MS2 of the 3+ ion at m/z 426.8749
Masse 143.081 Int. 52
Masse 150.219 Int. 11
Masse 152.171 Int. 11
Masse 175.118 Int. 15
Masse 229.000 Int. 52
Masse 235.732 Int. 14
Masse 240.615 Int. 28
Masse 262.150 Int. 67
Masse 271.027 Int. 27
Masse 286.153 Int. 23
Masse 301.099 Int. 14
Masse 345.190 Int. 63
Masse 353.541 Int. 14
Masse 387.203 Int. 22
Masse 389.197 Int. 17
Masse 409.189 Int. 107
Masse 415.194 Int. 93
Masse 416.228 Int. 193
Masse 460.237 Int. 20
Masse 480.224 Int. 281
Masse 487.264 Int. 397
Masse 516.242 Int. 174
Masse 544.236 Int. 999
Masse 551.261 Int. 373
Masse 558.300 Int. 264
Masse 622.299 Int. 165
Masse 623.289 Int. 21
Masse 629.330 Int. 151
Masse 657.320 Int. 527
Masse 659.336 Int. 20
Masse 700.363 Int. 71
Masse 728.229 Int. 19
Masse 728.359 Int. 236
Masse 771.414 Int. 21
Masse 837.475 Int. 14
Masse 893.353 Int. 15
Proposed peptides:
1) REEELAAAM[+15.9949]SR, 99%
Molecular formula: C50H87N17O20S
Theoretical neutral mass: 1277.6034 Da
Bonds covered: 9 of 10
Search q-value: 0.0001
Protein: Myosin heavy chain, non-muscle isoform X1 (LOC113492215, A0A7E5VAS2)
Protein positions: 1085-1095
Organism: Trichoplusia ni
Precursor neutral mass: 1277.603 Da
Ions assigned:
mz,ion
175.118,y1
262.150,y2
409.189,y3
480.224,y4
240.615,y4++
551.261,y5
622.299,y6
286.153,b2
415.194,b3
544.236,b4
657.320,b5
728.359,b6
345.190,y3-CH4SO
416.228,y4-CH4SO
487.264,y5-CH4SO
558.300,y6-CH4SO
387.203,a3
516.242,a4
629.330,a5
700.363,a6
143.081,internal AA

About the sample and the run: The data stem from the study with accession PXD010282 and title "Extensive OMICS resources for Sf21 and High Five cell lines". The study covers Spodoptera frugiperda and Trichoplusia ni. Recorded for this sample: strain: High Five; material: cells; extract: tryptic peptides, high pH reversed-phase prefractionated; method: MaxQuant Andromeda peak list, HCD FTMS. Proteolysis: trypsin. Fragment m/z values are singly charged equivalents where a charge could be assigned, and as recorded otherwise.